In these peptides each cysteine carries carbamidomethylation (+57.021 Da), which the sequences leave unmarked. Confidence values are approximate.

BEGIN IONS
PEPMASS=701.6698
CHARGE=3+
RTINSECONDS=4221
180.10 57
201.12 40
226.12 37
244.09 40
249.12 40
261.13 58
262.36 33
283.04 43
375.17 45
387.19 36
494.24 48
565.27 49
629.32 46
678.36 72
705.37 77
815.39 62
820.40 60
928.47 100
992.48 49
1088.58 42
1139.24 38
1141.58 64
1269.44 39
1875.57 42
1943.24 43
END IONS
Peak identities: y6 705.37, y7 820.40, b4 494.24, b5 565.27, b6 678.36, b9 992.48, y3-17 387.19
Peptide matches:
1. NIHEALAQDYQDTLSQEK: highly likely
Monoisotopic mass: 2101.9916 Da
Error: -1.9 ppm
Cleavages seen: 6 of 17
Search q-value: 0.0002
Organism: Sparus aurata
Order not fixed by the main ion series: N1-E4, A7-D9, Y10-Q11, T13-K18

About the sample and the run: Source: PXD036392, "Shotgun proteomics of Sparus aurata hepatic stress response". Taxon: Sparus aurata. Label-free shotgun proteomics of gilthead seabream liver to characterise the hepatic stress response. Three separate trials (overcrowding, repeated net handling with air exposure, and hypoxia) each compared a control group with a challenged group in triplicate tanks, with two fish sampled per tank. Experimental condition: material: liver; trial: overcrowding; time: 54 days. The protease here was trypsin. Data acquired on Q Exactive.